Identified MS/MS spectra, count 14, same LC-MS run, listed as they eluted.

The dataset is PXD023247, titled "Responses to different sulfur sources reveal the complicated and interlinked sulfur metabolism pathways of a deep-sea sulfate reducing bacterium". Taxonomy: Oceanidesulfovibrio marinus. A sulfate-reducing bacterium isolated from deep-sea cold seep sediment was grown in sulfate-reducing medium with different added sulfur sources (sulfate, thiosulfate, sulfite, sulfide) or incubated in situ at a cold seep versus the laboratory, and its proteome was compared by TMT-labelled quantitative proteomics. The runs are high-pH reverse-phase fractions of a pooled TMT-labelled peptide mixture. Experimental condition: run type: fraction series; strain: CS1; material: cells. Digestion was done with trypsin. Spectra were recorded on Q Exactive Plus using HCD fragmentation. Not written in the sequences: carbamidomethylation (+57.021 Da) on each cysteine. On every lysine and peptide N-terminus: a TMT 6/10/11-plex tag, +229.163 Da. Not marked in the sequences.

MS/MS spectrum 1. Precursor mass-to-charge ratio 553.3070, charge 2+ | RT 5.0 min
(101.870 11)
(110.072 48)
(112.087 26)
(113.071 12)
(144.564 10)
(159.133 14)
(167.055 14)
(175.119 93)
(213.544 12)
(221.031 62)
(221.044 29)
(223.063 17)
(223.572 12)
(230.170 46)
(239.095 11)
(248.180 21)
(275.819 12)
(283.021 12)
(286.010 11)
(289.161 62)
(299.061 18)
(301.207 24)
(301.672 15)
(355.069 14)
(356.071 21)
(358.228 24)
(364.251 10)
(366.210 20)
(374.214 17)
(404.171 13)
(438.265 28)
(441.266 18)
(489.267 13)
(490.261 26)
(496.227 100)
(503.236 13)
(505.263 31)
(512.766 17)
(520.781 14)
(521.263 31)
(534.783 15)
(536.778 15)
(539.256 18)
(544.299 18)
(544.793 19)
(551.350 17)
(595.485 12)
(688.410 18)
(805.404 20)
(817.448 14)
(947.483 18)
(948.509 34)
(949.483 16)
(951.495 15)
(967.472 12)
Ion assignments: 175.119 y1, 289.161 y2, 110.072 imm H, 230.170 tag ion, 438.265 b2, 112.087 imm R-NH3, 301.207 b1, 805.404 y6, 544.793 prec-NH3++, 544.299 prec-H2O++, 688.410 b4, 551.350 b3, 817.448 b5
First choice: AHLHENR (0.98)

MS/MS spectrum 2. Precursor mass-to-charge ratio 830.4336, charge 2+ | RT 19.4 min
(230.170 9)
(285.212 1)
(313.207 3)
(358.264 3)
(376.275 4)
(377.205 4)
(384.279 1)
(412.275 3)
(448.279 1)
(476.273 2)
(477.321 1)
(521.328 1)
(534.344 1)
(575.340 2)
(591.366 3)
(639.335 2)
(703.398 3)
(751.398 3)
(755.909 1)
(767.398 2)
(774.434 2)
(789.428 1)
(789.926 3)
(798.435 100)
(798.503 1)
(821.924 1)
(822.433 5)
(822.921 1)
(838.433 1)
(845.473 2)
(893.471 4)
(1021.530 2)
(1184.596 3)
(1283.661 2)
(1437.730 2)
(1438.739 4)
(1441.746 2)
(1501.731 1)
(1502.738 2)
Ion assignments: 798.435 prec-CH4SO++, 230.170 tag ion, 822.433 y6, 377.205 b1, 893.471 y7, 376.275 y1, 751.398 y5, 1184.596 y9, 358.264 y1-H2O, 412.275 b2-CH4SO, 591.366 y4, 703.398 b4-CH4SO, 476.273 b2, 575.340 b3-CH4SO, 1021.530 y8, 767.398 b4, 774.434 b5-CH4SO, 639.335 b3, 1283.661 y10, 845.473 b6-CH4SO, 534.344 y3, 821.924 prec-NH3++, 838.433 b5, 448.279 a2, 477.321 y2
First choice: M[+15.9949]VYQAACGGTK (0.99)

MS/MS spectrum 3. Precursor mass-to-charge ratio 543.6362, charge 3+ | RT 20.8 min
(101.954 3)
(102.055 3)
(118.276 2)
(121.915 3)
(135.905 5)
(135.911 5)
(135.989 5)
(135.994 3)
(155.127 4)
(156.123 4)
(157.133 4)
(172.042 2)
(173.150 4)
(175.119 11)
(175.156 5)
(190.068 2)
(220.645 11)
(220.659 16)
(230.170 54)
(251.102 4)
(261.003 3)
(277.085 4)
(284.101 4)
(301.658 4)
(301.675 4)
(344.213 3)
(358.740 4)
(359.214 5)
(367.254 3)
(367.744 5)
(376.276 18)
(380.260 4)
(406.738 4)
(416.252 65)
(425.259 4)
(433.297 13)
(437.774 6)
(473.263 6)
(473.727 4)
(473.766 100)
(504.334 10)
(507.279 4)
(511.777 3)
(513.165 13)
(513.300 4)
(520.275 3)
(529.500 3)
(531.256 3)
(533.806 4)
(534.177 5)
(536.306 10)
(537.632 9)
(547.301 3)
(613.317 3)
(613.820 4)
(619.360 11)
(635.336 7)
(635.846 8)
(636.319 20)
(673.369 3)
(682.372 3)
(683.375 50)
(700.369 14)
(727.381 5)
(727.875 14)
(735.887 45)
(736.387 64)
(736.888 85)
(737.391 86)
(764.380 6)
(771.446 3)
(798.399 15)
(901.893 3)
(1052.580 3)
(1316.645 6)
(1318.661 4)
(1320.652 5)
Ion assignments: 473.766 b4++, 416.252 b3++, 230.170 tag ion, 683.375 y3, 376.276 y1, 798.399 y4, 536.306 y2, 537.632 prec-H2O+++, 635.846 y6++, 359.214 b1, 358.740 b2++, 547.301 b5++, 102.055 imm E
First choice: EKDDFCK (0.99)
Likely also present: NYQEM[+15.9949]VDAGK [z=3] - 433.297 y2, 504.334 y3, 507.279 b2, 619.360 y4, 635.336 b3, 764.380 b4

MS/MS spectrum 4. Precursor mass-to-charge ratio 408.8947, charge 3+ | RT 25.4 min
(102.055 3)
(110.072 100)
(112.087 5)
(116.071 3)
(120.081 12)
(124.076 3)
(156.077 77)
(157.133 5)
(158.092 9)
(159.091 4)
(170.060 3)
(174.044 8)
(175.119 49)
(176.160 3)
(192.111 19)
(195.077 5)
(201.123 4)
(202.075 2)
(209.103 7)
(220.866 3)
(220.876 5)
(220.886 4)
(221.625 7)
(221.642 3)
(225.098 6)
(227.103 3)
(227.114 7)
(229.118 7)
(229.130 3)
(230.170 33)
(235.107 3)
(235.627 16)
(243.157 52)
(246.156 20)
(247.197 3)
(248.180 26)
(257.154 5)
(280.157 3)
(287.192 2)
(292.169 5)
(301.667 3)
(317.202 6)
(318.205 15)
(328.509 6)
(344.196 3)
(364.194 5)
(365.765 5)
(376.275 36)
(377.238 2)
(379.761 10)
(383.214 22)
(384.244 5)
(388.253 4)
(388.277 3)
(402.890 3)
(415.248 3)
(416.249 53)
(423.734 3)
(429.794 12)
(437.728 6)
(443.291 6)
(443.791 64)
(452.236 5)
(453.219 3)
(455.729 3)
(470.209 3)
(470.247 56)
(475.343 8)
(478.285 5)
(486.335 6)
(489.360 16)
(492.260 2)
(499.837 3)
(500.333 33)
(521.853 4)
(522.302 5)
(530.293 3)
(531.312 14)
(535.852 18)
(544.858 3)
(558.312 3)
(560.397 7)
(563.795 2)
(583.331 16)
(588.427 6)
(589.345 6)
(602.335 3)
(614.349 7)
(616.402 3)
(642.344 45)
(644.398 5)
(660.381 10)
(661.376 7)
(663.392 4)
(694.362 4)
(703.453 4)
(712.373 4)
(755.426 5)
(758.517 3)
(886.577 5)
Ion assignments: 110.072 imm H, 470.247 y4, 416.249 b1, 175.119 y1, 642.344 b3, 230.170 tag ion, 383.214 y3, 246.156 y2, 192.111 y3++, 583.331 y5, 235.627 y4++, 158.092 y1-NH3, 614.349 a3, 227.114 y4-NH3++, 755.426 b4, 452.236 y4-H2O, 112.087 imm R-NH3, 292.169 y5++, 388.253 a1, 159.091 imm W, 694.362 y6-H2O, 712.373 y6, 102.055 imm E, 229.130 y2-NH3, 453.219 y4-NH3, 402.890 prec-H2O+++
First choice: WPELSHAR (0.99)

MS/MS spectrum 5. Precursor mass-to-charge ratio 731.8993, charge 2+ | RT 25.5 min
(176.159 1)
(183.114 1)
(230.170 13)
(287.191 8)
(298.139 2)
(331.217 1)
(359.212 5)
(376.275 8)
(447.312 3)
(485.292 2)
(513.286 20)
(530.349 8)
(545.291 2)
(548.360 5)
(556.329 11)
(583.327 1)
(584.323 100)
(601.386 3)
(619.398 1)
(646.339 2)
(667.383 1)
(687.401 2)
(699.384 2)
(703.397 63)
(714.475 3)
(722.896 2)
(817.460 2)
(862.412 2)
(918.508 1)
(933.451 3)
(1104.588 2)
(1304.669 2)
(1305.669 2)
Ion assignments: 230.170 tag ion, 376.275 y1, 530.349 y3, 359.212 b1, 601.386 y4, 933.451 b6, 862.412 b5, 722.896 prec-H2O++, 545.291 b2, 817.460 y6, 1104.588 y8, 646.339 b3, 918.508 y7, 331.217 a1
First choice: EWTSEAPGK (0.90)

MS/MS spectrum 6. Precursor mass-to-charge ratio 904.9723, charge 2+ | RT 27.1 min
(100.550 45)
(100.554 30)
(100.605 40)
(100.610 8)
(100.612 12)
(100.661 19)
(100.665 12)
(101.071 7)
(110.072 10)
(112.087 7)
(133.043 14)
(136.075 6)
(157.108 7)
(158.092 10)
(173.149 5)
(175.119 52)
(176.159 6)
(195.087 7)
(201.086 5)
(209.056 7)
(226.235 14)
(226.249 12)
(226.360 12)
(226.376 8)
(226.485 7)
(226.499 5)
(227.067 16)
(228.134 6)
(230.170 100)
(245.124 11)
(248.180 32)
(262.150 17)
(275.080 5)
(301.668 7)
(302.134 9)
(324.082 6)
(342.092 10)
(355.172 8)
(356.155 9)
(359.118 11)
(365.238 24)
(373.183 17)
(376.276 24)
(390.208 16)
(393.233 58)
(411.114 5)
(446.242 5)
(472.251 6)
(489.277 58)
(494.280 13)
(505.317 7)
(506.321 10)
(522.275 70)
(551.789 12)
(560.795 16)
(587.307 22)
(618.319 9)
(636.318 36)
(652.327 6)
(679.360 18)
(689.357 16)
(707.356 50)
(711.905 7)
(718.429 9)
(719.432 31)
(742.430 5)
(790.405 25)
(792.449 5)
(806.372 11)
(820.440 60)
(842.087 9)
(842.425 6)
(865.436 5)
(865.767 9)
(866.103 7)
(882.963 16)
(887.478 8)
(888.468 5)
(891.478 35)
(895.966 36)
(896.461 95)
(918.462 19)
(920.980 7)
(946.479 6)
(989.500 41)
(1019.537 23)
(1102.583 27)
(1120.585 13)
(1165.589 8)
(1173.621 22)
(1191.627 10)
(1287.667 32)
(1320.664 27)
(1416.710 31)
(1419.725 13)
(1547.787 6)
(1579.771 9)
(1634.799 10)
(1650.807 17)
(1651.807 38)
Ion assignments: 230.170 tag ion, 896.461 prec-NH3++, 522.275 b2, 820.440 b5, 393.233 b1, 489.277 y4, 175.119 y1, 707.356 b4, 989.500 y9, 636.318 b3, 895.966 prec-H2O++, 891.478 b6, 1287.667 y12, 1416.710 y13, 1102.583 y10, 1320.664 b10, 790.405 y7, 365.238 a1, 1019.537 b7, 1173.621 y11, 918.462 y8, 679.360 a4, 373.183 y3-NH3, 262.150 y2, 390.208 y3, 689.357 y6, 1419.725 b11, 494.280 a2, 1120.585 b8, 245.124 y2-NH3, 158.092 y1-NH3, 1191.627 b9, 618.319 y5, 302.134 int TAE, 157.108 y1-H2O, 101.071 imm Q, 112.087 imm R-NH3, 228.134 int VQ, 136.075 imm Y, 472.251 y4-NH3, 1547.787 b12, 201.086 int AE, 792.449 a5
First choice: YENALAQTAEVQSR (0.99)

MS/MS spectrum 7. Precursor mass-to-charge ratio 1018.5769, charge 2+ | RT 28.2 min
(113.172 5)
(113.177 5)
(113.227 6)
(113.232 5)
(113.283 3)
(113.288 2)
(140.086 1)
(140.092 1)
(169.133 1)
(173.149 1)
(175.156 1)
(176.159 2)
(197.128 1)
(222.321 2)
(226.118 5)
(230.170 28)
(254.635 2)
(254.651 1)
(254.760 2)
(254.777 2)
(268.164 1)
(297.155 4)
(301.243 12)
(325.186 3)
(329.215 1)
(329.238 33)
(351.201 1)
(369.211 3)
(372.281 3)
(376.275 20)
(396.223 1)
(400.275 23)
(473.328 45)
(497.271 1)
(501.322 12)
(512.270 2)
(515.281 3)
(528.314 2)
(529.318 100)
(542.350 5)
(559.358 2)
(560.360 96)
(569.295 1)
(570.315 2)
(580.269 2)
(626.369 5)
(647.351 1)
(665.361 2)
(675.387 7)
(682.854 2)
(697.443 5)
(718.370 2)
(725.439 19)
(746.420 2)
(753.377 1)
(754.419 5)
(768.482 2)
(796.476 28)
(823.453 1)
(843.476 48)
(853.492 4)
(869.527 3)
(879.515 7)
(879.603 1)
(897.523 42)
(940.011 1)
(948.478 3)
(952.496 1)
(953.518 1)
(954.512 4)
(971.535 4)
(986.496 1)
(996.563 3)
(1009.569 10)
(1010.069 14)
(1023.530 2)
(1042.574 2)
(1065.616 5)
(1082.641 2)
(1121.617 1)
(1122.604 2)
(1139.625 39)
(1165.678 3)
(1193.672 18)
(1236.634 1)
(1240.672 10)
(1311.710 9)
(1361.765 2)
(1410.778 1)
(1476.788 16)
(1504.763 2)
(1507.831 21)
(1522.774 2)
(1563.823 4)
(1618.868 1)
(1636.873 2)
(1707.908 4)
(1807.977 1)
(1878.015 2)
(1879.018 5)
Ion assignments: 529.318 b3, 560.360 y3, 843.476 y6, 473.328 y2, 897.523 b7, 1139.625 y9, 329.238 b1, 230.170 tag ion, 796.476 b6, 400.275 b2, 1507.831 y13, 376.275 y1, 725.439 b5, 1193.672 b10, 1476.788 b13, 1010.069 prec-NH3++, 301.243 a1, 501.322 a3, 1009.569 prec-H2O++, 1240.672 y10, 1311.710 y11, 675.387 y4, 879.515 b7-H2O, 1065.616 b9, 626.369 b4, 754.419 y13++, 542.350 y3-H2O, 226.118 int QP, 697.443 a5, 954.512 y7-NH3, 297.155 int PAQ, 1707.908 y15, 1563.823 b14, 971.535 y7, 369.211 int PVAT, 869.527 a7, 372.281 a2, 1165.678 a10, 1636.873 y14, 580.269 int PAQPAD, 768.482 a6, 1122.604 y9-NH3, 1042.574 y8, 570.315 y9++, 746.420 y5, 1361.765 b12, 1410.778 y12, 197.128 int PV, 268.164 int PVA, 647.351 y11-H2O++, 953.518 y7-H2O, 1121.617 y9-H2O, 169.133 int PV-CO, 1618.868 y14-H2O
First choice: VAEPVATPAQPADSPK (0.99)

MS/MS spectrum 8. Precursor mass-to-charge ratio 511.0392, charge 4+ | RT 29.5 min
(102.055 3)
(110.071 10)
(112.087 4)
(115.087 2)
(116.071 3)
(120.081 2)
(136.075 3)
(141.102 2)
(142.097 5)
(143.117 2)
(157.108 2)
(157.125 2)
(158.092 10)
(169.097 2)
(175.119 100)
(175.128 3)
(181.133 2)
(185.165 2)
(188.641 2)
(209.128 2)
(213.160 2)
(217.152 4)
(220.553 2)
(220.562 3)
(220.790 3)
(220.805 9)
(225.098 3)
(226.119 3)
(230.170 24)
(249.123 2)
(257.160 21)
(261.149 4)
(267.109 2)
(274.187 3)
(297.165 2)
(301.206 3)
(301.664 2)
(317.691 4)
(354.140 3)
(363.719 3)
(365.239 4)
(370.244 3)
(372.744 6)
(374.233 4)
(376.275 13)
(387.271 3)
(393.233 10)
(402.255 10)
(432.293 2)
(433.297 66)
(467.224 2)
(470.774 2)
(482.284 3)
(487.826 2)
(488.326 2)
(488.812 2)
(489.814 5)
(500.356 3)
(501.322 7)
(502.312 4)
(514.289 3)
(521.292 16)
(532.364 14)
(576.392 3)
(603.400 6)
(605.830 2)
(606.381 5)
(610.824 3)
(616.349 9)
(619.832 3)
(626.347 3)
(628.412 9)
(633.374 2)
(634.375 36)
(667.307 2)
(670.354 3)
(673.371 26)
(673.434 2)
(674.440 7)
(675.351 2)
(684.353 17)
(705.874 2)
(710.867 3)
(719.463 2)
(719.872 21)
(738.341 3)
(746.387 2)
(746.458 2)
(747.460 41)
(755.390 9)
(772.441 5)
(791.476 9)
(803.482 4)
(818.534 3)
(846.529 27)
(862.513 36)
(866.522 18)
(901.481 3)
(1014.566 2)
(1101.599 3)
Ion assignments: 433.297 y2, 673.371 b5, 230.170 tag ion, 719.872 b12++, 684.353 b11++, 532.364 y3, 376.275 y1, 110.071 imm H, 402.255 b2, 755.390 b13++, 616.349 b4, 501.322 b3, 674.440 y5, 603.400 y4, 772.441 b6, 803.482 y6, 217.152 y2++, 1101.599 b9, 354.140 int SHE, 901.481 b7, 710.867 b12-H2O++, 301.206 b1, 102.055 imm E, 626.347 y10-H2O++, 619.832 b10++, 610.824 b10-H2O++, 514.289 y8++, 675.351 b11-H2O++, 467.224 int ELSH, 746.387 b13-H2O++, 470.774 y7++, 188.641 y1++, 1014.566 b8
First choice: ATVDGVELSHEAAVGK (0.99)

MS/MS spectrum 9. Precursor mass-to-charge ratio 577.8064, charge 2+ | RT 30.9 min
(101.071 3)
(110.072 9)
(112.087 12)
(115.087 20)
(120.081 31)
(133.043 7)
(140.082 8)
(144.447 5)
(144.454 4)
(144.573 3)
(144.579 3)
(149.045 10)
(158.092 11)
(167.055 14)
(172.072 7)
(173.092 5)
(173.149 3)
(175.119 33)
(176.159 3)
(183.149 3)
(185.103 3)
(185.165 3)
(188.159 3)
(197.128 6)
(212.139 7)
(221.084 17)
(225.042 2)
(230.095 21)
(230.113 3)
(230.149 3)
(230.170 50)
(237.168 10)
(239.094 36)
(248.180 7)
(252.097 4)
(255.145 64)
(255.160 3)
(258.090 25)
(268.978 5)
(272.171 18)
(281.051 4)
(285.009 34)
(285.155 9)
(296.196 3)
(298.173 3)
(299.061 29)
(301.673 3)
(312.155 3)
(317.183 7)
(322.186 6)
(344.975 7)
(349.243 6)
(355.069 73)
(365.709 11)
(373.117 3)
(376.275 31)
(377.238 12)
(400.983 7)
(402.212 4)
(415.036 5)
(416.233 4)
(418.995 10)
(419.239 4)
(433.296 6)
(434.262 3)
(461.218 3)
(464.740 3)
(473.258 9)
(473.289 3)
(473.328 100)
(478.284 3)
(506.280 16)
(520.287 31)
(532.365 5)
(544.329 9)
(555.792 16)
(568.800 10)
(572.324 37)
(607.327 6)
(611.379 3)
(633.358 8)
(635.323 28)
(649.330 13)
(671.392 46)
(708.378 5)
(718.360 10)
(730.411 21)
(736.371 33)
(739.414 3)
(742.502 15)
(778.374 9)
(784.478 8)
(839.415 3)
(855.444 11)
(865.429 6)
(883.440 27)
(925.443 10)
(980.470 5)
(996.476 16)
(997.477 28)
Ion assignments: 255.145 y2-NH3, 230.170 tag ion, 736.371 b4, 175.119 y1, 120.081 imm F, 520.287 y4, 635.323 b3, 883.440 b5, 272.171 y2, 506.280 b2, 649.330 y5, 377.238 b1, 112.087 imm R-NH3, 158.092 y1-NH3, 855.444 a5, 568.800 prec-H2O++, 718.360 b4-H2O, 778.374 y6, 865.429 b5-H2O, 607.327 a3, 349.243 a1, 708.378 a4, 402.212 y3-NH3, 419.239 y3, 478.284 a2
First choice: FEETFPR (0.99)
Likely also present: GEGVVITDPCPK [z=3] - 376.275 y1, 416.233 b2, 473.258 b3, 473.328 y2, 572.324 b4, 633.358 y3, 671.392 b5, 730.411 y4, 784.478 b6

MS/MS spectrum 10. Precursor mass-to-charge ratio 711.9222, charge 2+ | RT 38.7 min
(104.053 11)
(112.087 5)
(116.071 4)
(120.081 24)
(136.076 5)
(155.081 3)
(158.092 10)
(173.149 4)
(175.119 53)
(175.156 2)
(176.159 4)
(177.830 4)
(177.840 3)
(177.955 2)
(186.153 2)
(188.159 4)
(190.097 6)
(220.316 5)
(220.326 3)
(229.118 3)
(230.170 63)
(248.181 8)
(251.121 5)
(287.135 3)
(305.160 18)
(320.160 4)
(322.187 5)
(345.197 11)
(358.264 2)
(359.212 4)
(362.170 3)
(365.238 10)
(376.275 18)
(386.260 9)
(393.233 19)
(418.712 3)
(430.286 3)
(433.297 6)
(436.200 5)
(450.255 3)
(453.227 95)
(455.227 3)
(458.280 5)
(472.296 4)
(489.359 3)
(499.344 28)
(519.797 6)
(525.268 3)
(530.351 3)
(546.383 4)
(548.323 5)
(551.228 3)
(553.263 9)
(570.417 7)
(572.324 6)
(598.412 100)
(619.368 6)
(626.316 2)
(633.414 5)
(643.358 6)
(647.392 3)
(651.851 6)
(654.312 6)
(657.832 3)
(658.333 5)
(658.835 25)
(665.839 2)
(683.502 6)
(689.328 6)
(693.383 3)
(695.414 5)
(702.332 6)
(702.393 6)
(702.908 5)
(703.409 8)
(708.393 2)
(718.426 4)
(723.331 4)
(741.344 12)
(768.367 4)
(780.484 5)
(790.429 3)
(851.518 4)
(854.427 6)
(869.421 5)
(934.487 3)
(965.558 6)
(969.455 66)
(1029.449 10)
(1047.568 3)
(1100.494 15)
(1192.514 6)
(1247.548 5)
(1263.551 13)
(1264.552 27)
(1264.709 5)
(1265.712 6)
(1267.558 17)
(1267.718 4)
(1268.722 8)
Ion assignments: 230.170 tag ion, 120.081 imm F, 376.275 y1, 345.197 b1, 703.409 prec-NH3++, 643.358 b4, 572.324 b3, 965.558 y7, 633.414 y4, 458.280 b2, 780.484 y5, 546.383 y3, 851.518 y6, 430.286 a2, 790.429 b5, 934.487 b7, 1047.568 b8, 489.359 y2, 358.264 y1-H2O
First choice: DINAFSGIK (0.90)
Likely also present: YCTSLDMFR [z=2] - 175.119 y1, 322.187 y2, 453.227 y3, 553.263 b2, 654.312 b3, 741.344 b4, 768.367 y6, 854.427 b5, 869.421 y7, 969.455 b6, 1029.449 y8, 1100.494 b7

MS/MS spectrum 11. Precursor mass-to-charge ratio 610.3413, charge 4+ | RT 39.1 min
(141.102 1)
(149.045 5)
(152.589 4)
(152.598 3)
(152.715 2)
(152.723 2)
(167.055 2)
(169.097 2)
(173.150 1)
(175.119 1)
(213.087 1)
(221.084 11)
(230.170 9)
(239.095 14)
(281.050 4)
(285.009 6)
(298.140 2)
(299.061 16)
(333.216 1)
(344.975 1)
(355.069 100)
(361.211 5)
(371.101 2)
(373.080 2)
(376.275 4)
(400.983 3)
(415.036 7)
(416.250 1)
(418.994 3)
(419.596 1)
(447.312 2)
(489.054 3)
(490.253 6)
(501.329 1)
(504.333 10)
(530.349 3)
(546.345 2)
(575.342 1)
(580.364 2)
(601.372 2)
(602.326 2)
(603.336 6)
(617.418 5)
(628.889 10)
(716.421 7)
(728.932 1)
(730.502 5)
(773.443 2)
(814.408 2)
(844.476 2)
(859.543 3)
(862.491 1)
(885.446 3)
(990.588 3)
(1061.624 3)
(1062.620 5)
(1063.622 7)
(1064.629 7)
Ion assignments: 628.889 y8++, 230.170 tag ion, 376.275 y1, 530.349 y3, 885.446 b5, 602.326 b2, 814.408 b4, 580.364 y7++, 419.596 y8+++, 416.250 b1, 728.932 y10++, 501.329 y5++
First choice: WWPDAPAEPSANKPGK (0.90)
Likely also present: MELLGAK [z=2] - 447.312 y2, 490.253 b2, 504.333 y3, 603.336 b3, 617.418 y4, 716.421 b4, 730.502 y5, 773.443 b5, 844.476 b6, 859.543 y6

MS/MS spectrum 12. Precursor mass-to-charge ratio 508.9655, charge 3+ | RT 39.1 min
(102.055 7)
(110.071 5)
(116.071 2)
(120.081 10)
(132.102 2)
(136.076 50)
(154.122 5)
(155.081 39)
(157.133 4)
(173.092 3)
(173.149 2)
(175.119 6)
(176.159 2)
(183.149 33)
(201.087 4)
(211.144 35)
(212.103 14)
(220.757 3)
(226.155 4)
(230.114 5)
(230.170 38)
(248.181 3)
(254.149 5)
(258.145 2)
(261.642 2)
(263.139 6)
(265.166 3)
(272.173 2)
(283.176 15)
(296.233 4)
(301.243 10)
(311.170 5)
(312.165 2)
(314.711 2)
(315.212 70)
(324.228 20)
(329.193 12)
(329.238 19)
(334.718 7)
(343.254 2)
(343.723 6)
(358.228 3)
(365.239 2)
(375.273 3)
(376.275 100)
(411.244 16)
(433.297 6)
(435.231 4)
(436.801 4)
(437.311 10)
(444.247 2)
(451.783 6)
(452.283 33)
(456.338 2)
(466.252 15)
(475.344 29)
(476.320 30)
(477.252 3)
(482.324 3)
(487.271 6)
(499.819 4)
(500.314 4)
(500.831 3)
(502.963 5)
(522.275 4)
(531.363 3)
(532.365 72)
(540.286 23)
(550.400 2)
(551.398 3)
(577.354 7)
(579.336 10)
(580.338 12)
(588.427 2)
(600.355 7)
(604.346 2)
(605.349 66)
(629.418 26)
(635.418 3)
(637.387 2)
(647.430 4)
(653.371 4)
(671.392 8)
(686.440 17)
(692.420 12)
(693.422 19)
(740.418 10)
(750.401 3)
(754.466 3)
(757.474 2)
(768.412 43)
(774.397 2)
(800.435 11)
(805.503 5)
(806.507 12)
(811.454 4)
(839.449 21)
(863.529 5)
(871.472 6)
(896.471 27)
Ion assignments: 376.275 y1, 532.365 y3, 315.212 y4++, 605.349 b3, 136.076 imm Y, 768.412 b4, 155.081 int GP, 230.170 tag ion, 475.344 y2, 896.471 b6, 629.418 y4, 839.449 b5, 329.238 b1, 686.440 y5, 212.103 int GPG, 120.081 imm F, 301.243 a1, 740.418 a4, 102.055 imm E, 577.354 a3, 343.723 y5++, 254.149 int PGV, 311.170 int GPGV, 502.963 prec-H2O+++, 811.454 a5, 750.401 b4-H2O, 757.474 y6
First choice: VFEYAGPGVK (0.99)

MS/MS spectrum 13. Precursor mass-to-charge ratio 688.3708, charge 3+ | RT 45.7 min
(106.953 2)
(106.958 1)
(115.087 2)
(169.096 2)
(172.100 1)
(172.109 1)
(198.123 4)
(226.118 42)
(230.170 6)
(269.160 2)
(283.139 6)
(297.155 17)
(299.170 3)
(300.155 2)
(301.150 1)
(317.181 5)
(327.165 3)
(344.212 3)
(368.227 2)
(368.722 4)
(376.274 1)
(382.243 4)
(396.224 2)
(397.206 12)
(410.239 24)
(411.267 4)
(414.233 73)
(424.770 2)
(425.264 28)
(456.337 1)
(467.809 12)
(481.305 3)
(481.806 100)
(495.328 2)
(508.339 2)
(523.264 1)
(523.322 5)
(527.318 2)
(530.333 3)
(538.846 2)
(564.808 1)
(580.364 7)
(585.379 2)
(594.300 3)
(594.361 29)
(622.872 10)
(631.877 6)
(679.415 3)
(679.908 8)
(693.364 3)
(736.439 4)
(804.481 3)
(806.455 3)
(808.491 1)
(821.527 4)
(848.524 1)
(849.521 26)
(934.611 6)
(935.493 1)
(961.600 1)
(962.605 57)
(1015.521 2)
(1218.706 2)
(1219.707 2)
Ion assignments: 230.170 tag ion, 594.300 y5, 693.364 y6, 806.455 y7, 1015.521 b7, 585.379 b3, 523.264 y4, 935.493 y8, 456.337 b2
First choice: ILESNDNLELVAYNAR (0.90)

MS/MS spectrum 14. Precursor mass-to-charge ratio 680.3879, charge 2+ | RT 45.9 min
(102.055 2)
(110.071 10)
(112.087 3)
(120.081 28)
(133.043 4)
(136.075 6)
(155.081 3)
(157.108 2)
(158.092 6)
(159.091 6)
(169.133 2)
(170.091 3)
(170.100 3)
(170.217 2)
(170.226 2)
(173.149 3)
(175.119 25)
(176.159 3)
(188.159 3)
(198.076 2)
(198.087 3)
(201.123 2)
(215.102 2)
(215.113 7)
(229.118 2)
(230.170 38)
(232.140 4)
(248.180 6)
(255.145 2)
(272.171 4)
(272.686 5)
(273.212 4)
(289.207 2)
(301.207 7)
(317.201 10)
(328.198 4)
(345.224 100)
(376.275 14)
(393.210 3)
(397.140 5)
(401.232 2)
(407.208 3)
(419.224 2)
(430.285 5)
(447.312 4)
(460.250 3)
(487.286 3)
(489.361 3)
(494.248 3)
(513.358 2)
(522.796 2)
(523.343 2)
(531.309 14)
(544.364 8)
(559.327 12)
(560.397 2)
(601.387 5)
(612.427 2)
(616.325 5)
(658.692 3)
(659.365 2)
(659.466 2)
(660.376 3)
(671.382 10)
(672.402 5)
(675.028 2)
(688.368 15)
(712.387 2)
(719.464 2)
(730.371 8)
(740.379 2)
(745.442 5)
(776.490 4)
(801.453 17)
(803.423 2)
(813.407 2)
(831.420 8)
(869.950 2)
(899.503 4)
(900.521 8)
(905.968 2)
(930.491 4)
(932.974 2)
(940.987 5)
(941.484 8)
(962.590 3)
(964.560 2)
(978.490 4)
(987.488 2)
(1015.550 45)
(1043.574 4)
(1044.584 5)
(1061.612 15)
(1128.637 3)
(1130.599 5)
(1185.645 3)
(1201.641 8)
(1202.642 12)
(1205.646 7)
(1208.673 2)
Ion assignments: 345.224 y3, 1015.550 b7, 230.170 tag ion, 175.119 y1, 801.453 b5, 688.368 b4, 559.327 b3, 317.201 b1, 671.382 prec-H2O++, 900.521 b6, 215.113 y2-NH3, 158.092 y1-NH3, 672.402 y6, 430.285 b2, 1044.584 y9 isotope, 1043.574 y9, 328.198 y3-NH3, 930.491 y8, 232.140 y2, 112.087 imm R-NH3, 1185.645 b9, 460.250 y4, 660.376 a4, 1128.637 b8, 102.055 imm E, 289.207 a1, 215.102 int VD, 229.118 int DL, 157.108 y1-H2O, 201.123 int DL-CO
First choice: SLEEIVDLGR (0.99)
Likely also present: AWENTFPGMFKPR [z=3] - 272.171 y2, 487.286 b2, 616.325 b3, 730.371 b4, 831.420 b5, 964.560 y6, 978.490 b6, 1061.612 y7, 1208.673 y8